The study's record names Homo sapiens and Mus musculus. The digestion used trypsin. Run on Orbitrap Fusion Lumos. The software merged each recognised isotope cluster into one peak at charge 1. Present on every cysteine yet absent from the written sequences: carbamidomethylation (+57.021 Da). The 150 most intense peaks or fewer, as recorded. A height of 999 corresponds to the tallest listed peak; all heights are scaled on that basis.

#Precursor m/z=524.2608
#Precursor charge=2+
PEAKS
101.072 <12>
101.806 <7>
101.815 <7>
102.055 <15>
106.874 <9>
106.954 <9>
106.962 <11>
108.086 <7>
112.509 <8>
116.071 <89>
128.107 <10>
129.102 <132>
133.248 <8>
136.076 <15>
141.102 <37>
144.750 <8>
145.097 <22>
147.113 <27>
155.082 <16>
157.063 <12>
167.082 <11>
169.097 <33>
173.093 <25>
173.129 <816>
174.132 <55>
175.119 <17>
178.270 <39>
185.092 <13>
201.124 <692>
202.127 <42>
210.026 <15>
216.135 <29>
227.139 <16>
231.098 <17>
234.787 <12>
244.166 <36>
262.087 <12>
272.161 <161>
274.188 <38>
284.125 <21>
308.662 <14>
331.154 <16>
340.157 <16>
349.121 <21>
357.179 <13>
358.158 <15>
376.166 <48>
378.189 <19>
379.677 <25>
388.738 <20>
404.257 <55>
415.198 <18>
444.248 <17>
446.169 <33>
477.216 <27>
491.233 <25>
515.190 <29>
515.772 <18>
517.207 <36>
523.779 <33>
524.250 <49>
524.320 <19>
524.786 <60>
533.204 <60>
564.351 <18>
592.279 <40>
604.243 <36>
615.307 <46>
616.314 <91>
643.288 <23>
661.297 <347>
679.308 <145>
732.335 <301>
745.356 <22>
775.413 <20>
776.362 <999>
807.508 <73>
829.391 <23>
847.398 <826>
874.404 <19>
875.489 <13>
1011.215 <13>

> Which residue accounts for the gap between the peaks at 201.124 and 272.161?
The spacing comes out at 71.037. That corresponds to alanine (A), residue mass 71.037.

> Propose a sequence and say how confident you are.
TVAPSTCSKP [0.99]

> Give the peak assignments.
y1: 116.071
y2: 244.166
y4: 491.233
y5: 592.279
y6: 679.308
y6++: 340.157
y7: 776.362
y8: 847.398
b2: 201.124
b3: 272.161
y2-NH3: 227.139
y6-H2O: 661.297
y6-H2O++: 331.154
y7-H2O++: 379.677
y8-H2O: 829.391
y8-H2O++: 415.198
a2: 173.129
AP-CO internal: 141.102
PS-H2O internal: 167.082
AP internal: 169.097
PS internal: 185.092
SK internal: 216.135
TC internal: 262.087
STC internal: 349.121
APST internal: 357.179
CSK internal: 376.166
PSTC internal: 446.169
TCSK internal: 477.216
PSTCS internal: 533.204
a2 iso1: 174.132
b2 iso1: 202.127

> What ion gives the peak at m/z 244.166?
mz=244.166; ion=y2; description=the last 2 residues (KP), charge 1+

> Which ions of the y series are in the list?
y1, y2, y4, y5, y6, y7 and y8.

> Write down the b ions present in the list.
b2 and b3.